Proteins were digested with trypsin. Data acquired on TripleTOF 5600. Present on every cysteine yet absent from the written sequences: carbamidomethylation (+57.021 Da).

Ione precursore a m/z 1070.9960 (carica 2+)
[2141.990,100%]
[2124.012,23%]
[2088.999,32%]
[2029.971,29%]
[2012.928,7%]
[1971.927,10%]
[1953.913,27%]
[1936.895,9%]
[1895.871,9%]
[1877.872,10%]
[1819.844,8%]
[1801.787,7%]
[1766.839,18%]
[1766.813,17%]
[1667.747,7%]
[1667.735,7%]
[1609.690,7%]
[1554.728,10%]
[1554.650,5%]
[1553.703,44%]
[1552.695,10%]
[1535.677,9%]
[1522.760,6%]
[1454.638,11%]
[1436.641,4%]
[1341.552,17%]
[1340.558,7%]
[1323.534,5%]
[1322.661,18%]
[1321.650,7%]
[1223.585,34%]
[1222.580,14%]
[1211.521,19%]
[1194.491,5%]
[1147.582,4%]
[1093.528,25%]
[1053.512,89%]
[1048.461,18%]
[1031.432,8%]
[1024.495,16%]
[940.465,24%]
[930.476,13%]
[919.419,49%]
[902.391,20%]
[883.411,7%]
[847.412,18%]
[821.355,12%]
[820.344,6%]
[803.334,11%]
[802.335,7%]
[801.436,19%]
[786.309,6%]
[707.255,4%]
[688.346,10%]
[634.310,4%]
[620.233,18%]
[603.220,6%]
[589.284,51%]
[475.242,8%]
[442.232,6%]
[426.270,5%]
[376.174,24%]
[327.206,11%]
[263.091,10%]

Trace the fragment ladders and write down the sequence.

The precursor at m/z 1070.9960, charge 2+, has a neutral mass of 2139.977 Da.

y ladder (C-terminus first), start = water + proton (19.018):
y2 263.091: +244.073 = maybe D + E, or M(+15.99) + P; order not shown
y3 376.174: +113.083 = L/I
y4 475.242: +99.068 = V
y5 589.284: +114.042 = N
y6 688.346: +99.062 = V
y7 801.436: +113.090 = L/I
y8 930.476: +129.040 = E
y9 1093.528: +163.052 = Y
y10 1222.580: +129.052 = E
y11 1321.650: +99.070 = V
Beyond the last y ion, up to the whole peptide (MH+): 819.33 = a stretch of undetermined residues

The b ladder begins at 1.007 (a proton) and is read from the N-terminus:
b? 620.233: +619.226 = a stretch of undetermined residues
b? 707.255: +87.022 = S
b? 820.344: +113.089 = L/I
b? 919.419: +99.075 = V
b? 1048.461: +129.042 = E
b? 1211.521: +163.060 = Y
b? 1340.558: +129.037 = E
b? 1552.695: +212.137 = maybe L/I + V; order not shown

Result: <619.226>SLVEYELVNVL<244.073>, incomplete where a mass is shown. L = Leu or Ile.

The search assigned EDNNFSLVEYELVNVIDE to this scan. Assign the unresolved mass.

619.226: EDNNF, 619.224 by calculation
244.073: DE, 244.070 by calculation
The peptide's calculated mass is 2139.985 Da.

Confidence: 99%
Marked peaks:
| m/z | ion |
|---|---|
| 263.091 | y2 |
| 376.174 | y3 |
| 426.270 | internal LVNV |
| 442.232 | internal NVID |
| 475.242 | y4 |
| 589.284 | y5 |
| 620.233 | b5 |
| 688.346 | y6 |
| 707.255 | b6 |
| 801.436 | y7 |
| 802.335 | b7-H2O |
| 803.334 | b7-NH3 |
| 820.344 | b7 |
| 902.391 | b8-NH3 |
| 919.419 | b8 |
| 930.476 | y8 |
| 1031.432 | b9-NH3 |
| 1048.461 | b9 |
| 1093.528 | y9 |
| 1194.491 | b10-NH3 |
| 1211.521 | b10 |
| 1222.580 | y10 |
| 1321.650 | y11 |
| 1323.534 | b11-NH3 |
| 1340.558 | b11 |
| 1436.641 | b12-NH3 |
| 1535.677 | b13-NH3 |
| 1552.695 | b13 |